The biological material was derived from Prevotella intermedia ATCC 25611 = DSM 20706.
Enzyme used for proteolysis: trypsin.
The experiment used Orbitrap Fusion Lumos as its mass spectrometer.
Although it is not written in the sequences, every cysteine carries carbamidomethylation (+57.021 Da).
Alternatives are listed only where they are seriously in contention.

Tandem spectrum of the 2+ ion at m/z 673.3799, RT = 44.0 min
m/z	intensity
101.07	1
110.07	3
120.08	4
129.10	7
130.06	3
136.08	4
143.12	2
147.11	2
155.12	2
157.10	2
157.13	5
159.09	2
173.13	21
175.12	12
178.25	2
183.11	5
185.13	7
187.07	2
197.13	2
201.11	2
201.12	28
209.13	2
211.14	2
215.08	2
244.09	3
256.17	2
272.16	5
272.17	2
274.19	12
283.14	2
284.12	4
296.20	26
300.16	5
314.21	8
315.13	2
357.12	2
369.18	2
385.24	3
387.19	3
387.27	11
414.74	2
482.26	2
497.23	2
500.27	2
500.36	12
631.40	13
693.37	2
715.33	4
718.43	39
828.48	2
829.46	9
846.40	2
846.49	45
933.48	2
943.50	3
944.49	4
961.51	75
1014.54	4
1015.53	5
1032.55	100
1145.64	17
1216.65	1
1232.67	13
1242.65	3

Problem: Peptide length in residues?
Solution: The peptide has 12 residues.

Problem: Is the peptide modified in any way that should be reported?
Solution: Modifications to report: none.

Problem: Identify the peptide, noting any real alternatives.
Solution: LSIADQSMLIVR
How sure: confident, 99%

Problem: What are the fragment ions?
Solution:
- 101.07: imm. Q
- 157.13: int(IA-CO)
- 173.13: a2
- 175.12: y1
- 183.11: b2-H2O
- 185.13: int(IA)
- 187.07: int(AD)
- 201.12: b2
- 244.09: int(DQ)
- 272.16: int(SIA)
- 274.19: y2
- 296.20: b3-H2O
- 300.16: int(IAD)
- 314.21: b3
- 315.13: int(ADQ)
- 385.24: b4
- 387.19: int(SIAD)
- 387.27: y3
- 414.74: y7-H2O++
- 482.26: b5-H2O
- 500.27: b5
- 500.36: y4
- 631.40: y5
- 718.43: y6
- 828.48: y7-H2O
- 829.46: y7-NH3
- 846.40: b8
- 846.49: y7
- 943.50: y8-H2O
- 944.49: y8-NH3
- 961.51: y8
- 1014.54: y9-H2O
- 1015.53: y9-NH3
- 1032.55: y9
- 1145.64: y10
- 1232.67: y11

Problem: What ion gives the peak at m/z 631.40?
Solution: The ion at m/z 631.40 is y5, corresponding to the last 5 residues (MLIVR), charge 1+.

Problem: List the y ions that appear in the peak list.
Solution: y1, y2, y3, y4, y5, y6, y7, y8, y9, y10 and y11.

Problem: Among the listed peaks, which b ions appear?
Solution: b2, b3, b4, b5 and b8.